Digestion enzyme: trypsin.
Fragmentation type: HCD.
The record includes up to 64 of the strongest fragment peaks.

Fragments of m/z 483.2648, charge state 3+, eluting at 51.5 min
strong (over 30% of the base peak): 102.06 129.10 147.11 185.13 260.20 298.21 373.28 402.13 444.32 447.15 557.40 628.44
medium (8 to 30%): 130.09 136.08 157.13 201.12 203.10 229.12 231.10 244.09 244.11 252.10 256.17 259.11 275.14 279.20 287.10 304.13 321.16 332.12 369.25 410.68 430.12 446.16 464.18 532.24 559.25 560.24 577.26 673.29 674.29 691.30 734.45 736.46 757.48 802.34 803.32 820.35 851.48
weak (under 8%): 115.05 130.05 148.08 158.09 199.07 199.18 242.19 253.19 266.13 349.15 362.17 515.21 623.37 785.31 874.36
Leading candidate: [+57.0215]-QYDINEAIALLK
Match probability: 35%
Observed mass: 1446.773 Da
Annotated peaks:
m/z 147.11: y1
m/z 260.20: y2
m/z 373.28: y3
m/z 444.32: y4
m/z 557.40: y5
m/z 279.20: y5++
m/z 628.44: y6
m/z 757.48: y7
m/z 349.15: b2
m/z 464.18: b3
m/z 577.26: b4
m/z 691.30: b5
m/z 820.35: b6
m/z 129.10: y1-H2O
m/z 130.09: y1-NH3
m/z 242.19: y2-H2O
m/z 332.12: b2-NH3
m/z 446.16: b3-H2O
m/z 447.15: b3-NH3
m/z 559.25: b4-H2O
m/z 560.24: b4-NH3
m/z 673.29: b5-H2O
m/z 802.34: b6-H2O
m/z 803.32: b6-NH3
m/z 874.36: b7-NH3
m/z 158.09: a1
m/z 321.16: a2
m/z 157.13: AI-CO internal
m/z 185.13: AI internal
m/z 201.12: DI-CO internal
m/z 229.12: DI internal
m/z 244.09: NE internal
m/z 256.17: AIA internal
m/z 298.21: IAL internal
m/z 369.25: AIAL internal
m/z 102.06: Imm-E
m/z 136.08: Imm-Y